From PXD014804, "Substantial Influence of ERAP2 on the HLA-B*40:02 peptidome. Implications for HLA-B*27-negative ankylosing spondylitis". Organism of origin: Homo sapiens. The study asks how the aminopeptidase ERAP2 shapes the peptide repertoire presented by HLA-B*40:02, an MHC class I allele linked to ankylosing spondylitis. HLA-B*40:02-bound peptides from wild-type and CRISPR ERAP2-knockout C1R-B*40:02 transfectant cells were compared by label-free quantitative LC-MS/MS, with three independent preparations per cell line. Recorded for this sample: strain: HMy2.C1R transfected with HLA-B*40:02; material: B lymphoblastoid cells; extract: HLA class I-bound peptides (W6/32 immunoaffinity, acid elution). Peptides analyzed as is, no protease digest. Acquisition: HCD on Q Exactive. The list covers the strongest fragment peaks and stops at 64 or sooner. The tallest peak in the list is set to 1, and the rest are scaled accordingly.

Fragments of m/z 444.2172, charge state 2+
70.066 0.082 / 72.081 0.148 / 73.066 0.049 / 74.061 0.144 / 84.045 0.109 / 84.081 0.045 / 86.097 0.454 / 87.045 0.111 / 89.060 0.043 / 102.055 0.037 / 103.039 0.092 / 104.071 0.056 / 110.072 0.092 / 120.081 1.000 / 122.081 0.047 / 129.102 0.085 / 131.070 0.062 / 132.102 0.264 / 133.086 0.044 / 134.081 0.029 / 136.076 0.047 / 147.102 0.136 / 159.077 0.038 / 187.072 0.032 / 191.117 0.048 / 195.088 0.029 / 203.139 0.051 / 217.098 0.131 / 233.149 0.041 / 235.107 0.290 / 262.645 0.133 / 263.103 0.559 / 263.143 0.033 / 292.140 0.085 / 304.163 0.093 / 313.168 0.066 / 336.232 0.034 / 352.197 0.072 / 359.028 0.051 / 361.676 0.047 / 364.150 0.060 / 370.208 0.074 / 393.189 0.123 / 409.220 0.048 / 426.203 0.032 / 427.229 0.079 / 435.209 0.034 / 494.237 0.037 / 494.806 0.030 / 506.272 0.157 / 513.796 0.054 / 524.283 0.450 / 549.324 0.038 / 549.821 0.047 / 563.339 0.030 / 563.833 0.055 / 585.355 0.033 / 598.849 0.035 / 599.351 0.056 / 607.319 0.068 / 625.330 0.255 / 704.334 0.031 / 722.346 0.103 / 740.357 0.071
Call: FDTPGHTL
Estimated probability: 99%
Other possibilities: n/a
Intensity explained: 71%; Cleavages seen: 7 of 7; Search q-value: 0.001
Ions assigned: 132.102 y1 +L; 233.149 y2 +T; 370.208 y3 +H; 427.229 y4 +G; 524.283 y5 +P; 262.645 y5++; 625.330 y6 +T; 313.168 y6++; 740.357 y7 +D; 263.103 b2 +FD; 364.150 b3 +T; 352.197 y3-H2O; 409.220 y4-H2O; 506.272 y5-H2O; 607.319 y6-H2O; 304.163 y6-H2O++; 722.346 y7-H2O; 361.676 y7-H2O++; 235.107 a2; 435.209 precursor-H2O++; 195.088 GH internal; 292.140 PGH internal; 393.189 TPGH internal; 70.066 immonium P; 74.061 immonium T; 86.097 immonium L/I; 110.072 immonium H; 120.081 immonium F